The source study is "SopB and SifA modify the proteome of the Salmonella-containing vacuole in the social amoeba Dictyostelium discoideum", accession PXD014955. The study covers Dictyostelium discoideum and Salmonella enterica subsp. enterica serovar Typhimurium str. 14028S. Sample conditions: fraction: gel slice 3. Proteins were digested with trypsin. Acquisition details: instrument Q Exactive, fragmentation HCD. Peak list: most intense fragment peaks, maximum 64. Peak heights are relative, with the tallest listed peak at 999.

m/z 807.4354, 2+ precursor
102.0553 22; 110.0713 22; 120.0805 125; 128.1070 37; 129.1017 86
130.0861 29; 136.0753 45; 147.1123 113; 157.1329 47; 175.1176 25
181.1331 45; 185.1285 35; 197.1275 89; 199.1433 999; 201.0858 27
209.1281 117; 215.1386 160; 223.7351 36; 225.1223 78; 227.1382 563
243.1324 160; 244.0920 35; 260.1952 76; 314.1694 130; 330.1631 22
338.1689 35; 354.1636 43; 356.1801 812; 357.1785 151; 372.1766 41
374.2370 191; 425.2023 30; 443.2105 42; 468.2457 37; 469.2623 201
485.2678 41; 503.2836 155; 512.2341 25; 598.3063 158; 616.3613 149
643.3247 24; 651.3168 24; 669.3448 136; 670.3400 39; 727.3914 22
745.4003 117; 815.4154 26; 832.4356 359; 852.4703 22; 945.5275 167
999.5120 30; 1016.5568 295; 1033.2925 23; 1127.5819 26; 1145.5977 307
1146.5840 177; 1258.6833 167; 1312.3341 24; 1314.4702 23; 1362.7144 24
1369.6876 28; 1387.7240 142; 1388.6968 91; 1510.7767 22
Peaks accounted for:
147.1123	y1
260.1952	y2
374.2370	y3
503.2836	y4
616.3613	y5
745.4003	y6
832.4356	y7
945.5275	y8
1016.5568	y9
1145.5977	y10
1258.6833	y11
1387.7240	y12
227.1382	b2
356.1801	b3
469.2623	b4
598.3063	b5
669.3448	b6
129.1017	y1-H2O
130.0861	y1-NH3
485.2678	y4-H2O
727.3914	y6-H2O
815.4154	y7-NH3
1127.5819	y10-H2O
209.1281	b2-H2O
338.1689	b3-H2O
199.1433	a2
157.1329	internal AL-CO
185.1285	internal AL
201.0858	internal EA
215.1386	internal IE-CO
225.1223	internal IE-H2O
243.1324	internal IE
244.0920	internal EN
314.1694	internal IEA
330.1631	internal LSE
354.1636	internal EIE-H2O
372.1766	internal EIE
443.2105	internal EIEA
102.0553	Imm-E
Possible sequences:
  (ac)-AIEIEALSEIENLK, probable
Elemental formula: C71H120N16O26
Mass error: +0.2 ppm
Matched intensity: 84%
Bond coverage: 12 of 13
Protein: Major vault protein beta (mvpB, P54659)
Residues: 736-749
Observed mass: 1612.856 Da
Order not fixed by the main ion series: A1-I2